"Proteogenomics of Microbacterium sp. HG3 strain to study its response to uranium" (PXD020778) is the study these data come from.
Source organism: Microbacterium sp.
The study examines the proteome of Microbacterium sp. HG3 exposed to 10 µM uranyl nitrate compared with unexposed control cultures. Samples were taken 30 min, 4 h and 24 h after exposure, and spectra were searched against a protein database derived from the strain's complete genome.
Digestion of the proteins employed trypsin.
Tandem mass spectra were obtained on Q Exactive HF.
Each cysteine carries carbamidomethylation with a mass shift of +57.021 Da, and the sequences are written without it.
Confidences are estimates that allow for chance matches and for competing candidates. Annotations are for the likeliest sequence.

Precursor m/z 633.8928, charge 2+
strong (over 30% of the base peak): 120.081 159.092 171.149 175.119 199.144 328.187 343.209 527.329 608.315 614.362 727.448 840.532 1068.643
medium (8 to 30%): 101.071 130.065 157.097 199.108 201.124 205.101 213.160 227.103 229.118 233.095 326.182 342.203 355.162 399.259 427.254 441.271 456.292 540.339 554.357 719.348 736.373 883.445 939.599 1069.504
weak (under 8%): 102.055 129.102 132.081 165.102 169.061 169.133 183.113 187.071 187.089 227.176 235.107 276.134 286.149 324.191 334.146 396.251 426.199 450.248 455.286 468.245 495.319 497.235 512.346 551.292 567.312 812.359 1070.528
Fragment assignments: 102.055 = immonium E, 171.149 = a2, 175.119 = y1, 183.113 = internal LS-H2O, 199.144 = b2, 201.124 = internal LS, 213.160 = internal VL, 227.176 = internal LL, 229.118 = internal VE, 324.191 = internal EVL-H2O, 326.182 = y3-NH3, 328.187 = b3, 342.203 = internal EVL, 343.209 = y3, 399.259 = a4, 427.254 = b4, 441.271 = internal VEVL, 455.286 = internal EVLL, 456.292 = y4, 512.346 = a5, 527.329 = y5, 540.339 = b5, 614.362 = y6, 727.448 = y7, 840.532 = y8, 939.599 = y9, 1068.643 = y10
Likeliest peptide: VVEVLLSAIPAR
Assignment confidence: 0.99
Modifications: none | Monoisotopic mass: 1265.7707 Da | Precursor error: +0.3 ppm | Share of listed intensity explained: 67% | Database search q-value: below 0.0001 | Precursor neutral mass: 1265.771 Da | Residues the ladder does not order: P10-A11